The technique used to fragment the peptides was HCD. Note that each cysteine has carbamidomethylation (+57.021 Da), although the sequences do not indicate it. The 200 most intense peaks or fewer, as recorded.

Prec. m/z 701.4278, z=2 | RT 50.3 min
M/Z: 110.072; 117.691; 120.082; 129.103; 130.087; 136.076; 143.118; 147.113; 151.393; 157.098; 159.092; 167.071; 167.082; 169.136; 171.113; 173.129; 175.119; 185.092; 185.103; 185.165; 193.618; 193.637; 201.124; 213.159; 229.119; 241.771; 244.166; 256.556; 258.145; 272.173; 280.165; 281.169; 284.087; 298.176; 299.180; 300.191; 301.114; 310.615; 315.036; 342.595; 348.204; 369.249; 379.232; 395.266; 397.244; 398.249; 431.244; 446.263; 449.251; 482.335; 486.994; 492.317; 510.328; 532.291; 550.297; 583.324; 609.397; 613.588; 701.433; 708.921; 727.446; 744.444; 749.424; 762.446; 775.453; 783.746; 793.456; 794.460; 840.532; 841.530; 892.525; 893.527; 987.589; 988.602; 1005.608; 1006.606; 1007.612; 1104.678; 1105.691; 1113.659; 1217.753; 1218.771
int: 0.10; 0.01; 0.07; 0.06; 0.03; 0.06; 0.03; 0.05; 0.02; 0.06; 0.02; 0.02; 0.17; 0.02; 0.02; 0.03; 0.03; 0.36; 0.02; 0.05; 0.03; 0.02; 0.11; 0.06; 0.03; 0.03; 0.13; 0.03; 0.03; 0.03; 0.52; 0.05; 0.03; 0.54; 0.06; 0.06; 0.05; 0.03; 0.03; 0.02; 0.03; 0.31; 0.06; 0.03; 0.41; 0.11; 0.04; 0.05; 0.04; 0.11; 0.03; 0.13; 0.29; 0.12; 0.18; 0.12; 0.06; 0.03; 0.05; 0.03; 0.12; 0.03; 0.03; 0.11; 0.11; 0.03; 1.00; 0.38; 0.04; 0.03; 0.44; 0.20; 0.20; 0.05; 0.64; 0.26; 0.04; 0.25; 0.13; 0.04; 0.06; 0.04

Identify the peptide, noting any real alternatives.
PSLVLVPLHTTPK
Confidence in the match: 99%
Alternatives: none

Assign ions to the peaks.
| m/z | ion |
|---|---|
| 110.072 | H immonium |
| 129.103 | y1-18 |
| 130.087 | y1-17 |
| 147.113 | y1 |
| 157.098 | a2 |
| 167.082 | b2-18 |
| 173.129 | int(SL-28) |
| 185.092 | b2 |
| 185.165 | int(LV-28) |
| 201.124 | int(SL) |
| 213.159 | int(LV) |
| 244.166 | y2 |
| 280.165 | b3-18 |
| 281.169 | b3-18 iso1 |
| 298.176 | b3 |
| 299.180 | b3 iso1 |
| 300.191 | int(SLV) |
| 348.204 | int(PLH) |
| 369.249 | a4 |
| 379.232 | b4-18 |
| 397.244 | b4 |
| 398.249 | b4 iso1 |
| 446.263 | y4 |
| 449.251 | int(PLHT) |
| 482.335 | a5 |
| 492.317 | b5-18 |
| 510.328 | b5 |
| 550.297 | int(PLHTT) |
| 583.324 | y5 |
| 609.397 | b6 |
| 775.453 | y7-18 |
| 793.456 | y7 |
| 794.460 | y7 iso1 |
| 892.525 | y8 |
| 893.527 | y8 iso1 |
| 1005.608 | y9 |
| 1006.606 | y9 iso1 |
| 1007.612 | y9 iso2 |
| 1104.678 | y10 |
| 1105.691 | y10 iso1 |
| 1217.753 | y11 |